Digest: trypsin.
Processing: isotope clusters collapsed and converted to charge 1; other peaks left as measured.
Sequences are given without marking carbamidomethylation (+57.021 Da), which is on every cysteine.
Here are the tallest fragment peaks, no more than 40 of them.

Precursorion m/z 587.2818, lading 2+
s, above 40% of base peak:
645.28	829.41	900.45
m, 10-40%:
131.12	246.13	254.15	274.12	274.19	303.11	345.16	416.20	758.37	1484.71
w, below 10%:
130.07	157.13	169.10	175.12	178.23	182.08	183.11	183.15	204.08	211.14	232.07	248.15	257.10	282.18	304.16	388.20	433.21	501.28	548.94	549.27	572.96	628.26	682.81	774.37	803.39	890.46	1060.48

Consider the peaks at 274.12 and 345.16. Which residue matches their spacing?
The distance between the peaks is 71.04, which fits the residue mass of alanine (A), 71.04.

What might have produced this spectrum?
LCAALPDEER [0.95]

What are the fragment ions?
[(175.12, "y1+"), (183.15, "internal LP-CO"), (204.08, "internal CA-CO"), (211.14, "internal LP"), (232.07, "internal CA"), (246.13, "a2+"), (274.12, "b2+"), (282.18, "internal ALP"), (303.11, "internal CAA"), (304.16, "y2+"), (345.16, "b3+"), (388.20, "a4+"), (416.20, "b4+"), (433.21, "y3+"), (628.26, "y5-NH3+"), (645.28, "y5+"), (758.37, "y6+"), (829.41, "y7+"), (900.45, "y8+"), (1060.48, "y9+")]

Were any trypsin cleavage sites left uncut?
Missed sites: 0.

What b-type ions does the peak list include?
b2, b3 and b4.